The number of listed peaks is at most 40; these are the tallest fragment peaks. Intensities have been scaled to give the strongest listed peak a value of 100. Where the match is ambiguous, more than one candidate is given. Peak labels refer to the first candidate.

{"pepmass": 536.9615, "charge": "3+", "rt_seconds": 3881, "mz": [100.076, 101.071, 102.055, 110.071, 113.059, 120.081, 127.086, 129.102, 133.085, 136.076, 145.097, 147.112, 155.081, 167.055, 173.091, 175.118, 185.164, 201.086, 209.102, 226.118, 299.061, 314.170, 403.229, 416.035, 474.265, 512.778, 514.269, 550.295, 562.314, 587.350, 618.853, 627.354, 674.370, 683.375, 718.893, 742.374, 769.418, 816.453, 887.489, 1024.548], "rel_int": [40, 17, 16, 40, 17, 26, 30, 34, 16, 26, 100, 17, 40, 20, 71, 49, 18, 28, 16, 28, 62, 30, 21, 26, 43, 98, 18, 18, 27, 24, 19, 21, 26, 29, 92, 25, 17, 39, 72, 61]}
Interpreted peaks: 101.071 [Imm-Q] | 102.055 [Imm-E] | 110.071 [Imm-H] | 145.097 [a2] | 155.081 [b2-H2O] | 173.091 [b2] | 175.118 [y1] | 201.086 [int. AE] | 209.102 [int. HA] | 226.118 [b3-H2O] | 314.170 [int. AEL] | 403.229 [y3] | 474.265 [y4] | 512.778 [y9++] | 562.314 [y10++] | 587.350 [y5] | 618.853 [y11++] | 674.370 [y12-H2O++] | 683.375 [y12++] | 718.893 [y13++] | 769.418 [y14++] | 816.453 [y7] | 887.489 [y8] | 1024.548 [y9]
Call: ATAELVHATQLAVER (99%)
Chemical formula: C69H117N21O23
Calculated mass: 1607.8631 Da
Precursor error: -0.3 ppm
Explained intensity: 71%
Bonds covered: 12 of 14
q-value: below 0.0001

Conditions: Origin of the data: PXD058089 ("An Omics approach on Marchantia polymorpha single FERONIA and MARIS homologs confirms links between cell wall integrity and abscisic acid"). Taxon: Marchantia polymorpha. Sample conditions: run type: fraction series; material: thallus with rhizoids; pooled conditions: Tak-1, Tak-2, Mpfer-1, Mpmri-1; extract: strong cation exchange fractionation; fraction: SCX fraction 8. Proteolytic enzyme: trypsin. MS instrument: Q Exactive Plus | fragmentation: HCD.